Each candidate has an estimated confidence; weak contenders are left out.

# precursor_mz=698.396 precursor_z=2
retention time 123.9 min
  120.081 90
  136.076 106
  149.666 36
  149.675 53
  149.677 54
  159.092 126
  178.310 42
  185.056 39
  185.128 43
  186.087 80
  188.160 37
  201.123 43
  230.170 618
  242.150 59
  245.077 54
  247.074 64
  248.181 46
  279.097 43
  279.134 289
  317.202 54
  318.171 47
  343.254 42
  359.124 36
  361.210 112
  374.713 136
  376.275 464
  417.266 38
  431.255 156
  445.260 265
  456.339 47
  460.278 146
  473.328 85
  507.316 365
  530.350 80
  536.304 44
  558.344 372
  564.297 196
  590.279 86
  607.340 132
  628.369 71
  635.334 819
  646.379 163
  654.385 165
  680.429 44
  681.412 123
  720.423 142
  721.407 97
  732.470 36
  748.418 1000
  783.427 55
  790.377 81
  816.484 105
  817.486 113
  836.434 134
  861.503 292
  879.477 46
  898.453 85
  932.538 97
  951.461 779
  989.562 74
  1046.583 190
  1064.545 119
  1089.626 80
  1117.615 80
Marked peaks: [(564.297, "b3"), (635.334, "b4"), (748.418, "b5"), (861.503, "b6"), (932.538, "b7"), (989.562, "b8"), (1046.583, "b9"), (1117.615, "b10"), (536.304, "a3"), (607.340, "a4"), (720.423, "a5"), (1089.626, "a10"), (186.087, "AGG internal"), (242.150, "LAG internal"), (120.081, "F immonium"), (136.076, "Y immonium"), (230.170, "intact tag")]
Top hit: (tmt)-YGNAILAGGAIF
Conf.: high, 99%
Molecular formula: C63[13C]4H103N14[15N]O17; Share of listed intensity explained: 42%; Bond coverage: 8 of 11; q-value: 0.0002; Organism: Mus musculus; Measured neutral mass: 1394.777 Da; Stretches of unproven order: Y1-N3, I11-F12

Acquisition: Derived from Mus musculus. The sample: material: jejunal tissue. Protease used: trypsin. Fragmentation: HCD; instrument: Orbitrap Fusion Lumos.